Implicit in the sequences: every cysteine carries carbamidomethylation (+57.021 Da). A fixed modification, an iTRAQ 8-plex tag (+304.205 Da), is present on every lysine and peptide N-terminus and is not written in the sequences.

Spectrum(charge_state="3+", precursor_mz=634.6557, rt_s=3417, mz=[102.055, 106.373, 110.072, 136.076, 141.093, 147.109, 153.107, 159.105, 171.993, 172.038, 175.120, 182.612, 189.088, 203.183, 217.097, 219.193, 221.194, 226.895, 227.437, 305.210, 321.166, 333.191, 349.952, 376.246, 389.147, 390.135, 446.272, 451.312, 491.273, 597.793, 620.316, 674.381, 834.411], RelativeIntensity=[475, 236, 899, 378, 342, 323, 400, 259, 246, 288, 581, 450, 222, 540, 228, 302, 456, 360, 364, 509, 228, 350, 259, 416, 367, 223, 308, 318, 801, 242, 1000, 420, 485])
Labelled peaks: {"b3": 620.316, "b2": 491.273, "y1": 175.120, "cleaved tag": 305.210, "y7": 834.411, "E immonium": 102.055, "y6": 674.381, "b1": 376.246, "internal LCD": 389.147, "y3": 333.191, "y4": 446.272}
Peptide call: ADEFSTLCDLLGTR
Est. probability: 0.99
Chemical formula: C74[13C]7H132N21[15N]O28S; Precursor mass error: -2.9 ppm; Matched intensity: 43%; Cleavages seen: 8 of 13; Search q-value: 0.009; Observed mass: 1900.945 Da

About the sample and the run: Origin (species): Capra hircus. Cleaved with trypsin. Spectra were acquired on Q Exactive HF.